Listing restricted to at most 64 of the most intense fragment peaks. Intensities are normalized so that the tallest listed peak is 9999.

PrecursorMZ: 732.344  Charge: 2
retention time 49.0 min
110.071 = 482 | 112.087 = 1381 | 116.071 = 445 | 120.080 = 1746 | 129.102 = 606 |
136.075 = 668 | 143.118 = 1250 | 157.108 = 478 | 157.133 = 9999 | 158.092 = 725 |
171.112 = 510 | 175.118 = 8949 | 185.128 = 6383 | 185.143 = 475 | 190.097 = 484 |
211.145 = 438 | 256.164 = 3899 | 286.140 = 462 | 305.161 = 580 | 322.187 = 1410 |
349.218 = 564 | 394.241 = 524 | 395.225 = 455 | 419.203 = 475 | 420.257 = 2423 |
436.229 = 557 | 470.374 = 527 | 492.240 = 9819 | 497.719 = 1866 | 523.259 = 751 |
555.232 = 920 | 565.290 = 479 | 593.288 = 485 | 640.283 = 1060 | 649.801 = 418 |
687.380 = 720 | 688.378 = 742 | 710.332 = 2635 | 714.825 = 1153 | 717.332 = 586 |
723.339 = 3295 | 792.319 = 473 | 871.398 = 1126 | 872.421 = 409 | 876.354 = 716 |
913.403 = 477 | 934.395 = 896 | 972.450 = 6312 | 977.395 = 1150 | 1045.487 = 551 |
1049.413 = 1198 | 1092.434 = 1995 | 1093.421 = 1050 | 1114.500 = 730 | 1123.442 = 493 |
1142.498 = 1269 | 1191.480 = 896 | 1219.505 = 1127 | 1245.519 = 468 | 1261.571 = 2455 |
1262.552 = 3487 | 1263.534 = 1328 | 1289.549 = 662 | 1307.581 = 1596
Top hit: AIAVDTGYQSNFR and a sodium ion in place of a proton (+21.982 Da), position not fixed by the fragments - 90%
Precursor neutral mass: 1462.673 Da
Peaks accounted for: 112.087 R-NH3 immonium; 120.080 F immonium; 136.075 Y immonium; 143.118 int. AV-CO; 157.108 y1-H2O; 157.133 a2; 158.092 y1-NH3; 171.112 int. AV; 175.118 y1; 185.128 b2; 256.164 b3; 305.161 y2-NH3; 322.187 y2; 419.203 y3-NH3; 436.229 y3; 492.240 b5; 523.259 y4; 555.232 y9(2+); 565.290 a6; 593.288 b6; 640.283 y11(2+); 723.339 precursor-H2O(2+); 871.398 y7; 972.450 y8; 1092.434 y9-NH3; 1142.498 b11

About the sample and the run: The sample was prepared from Nitrospira moscoviensis. Recorded for this sample: run type: fraction series; strain: M-1; genome: NZ_CP011801.1; material: cells; medium: NOB mineral salts medium with nitrite; setting: membrane bioreactor, steady state; extract: soluble protein fraction, high pH reversed-phase fractionated; fraction: high pH fraction 3. Peptides were produced with trypsin as the protease. Tandem mass spectra were obtained on Q Exactive.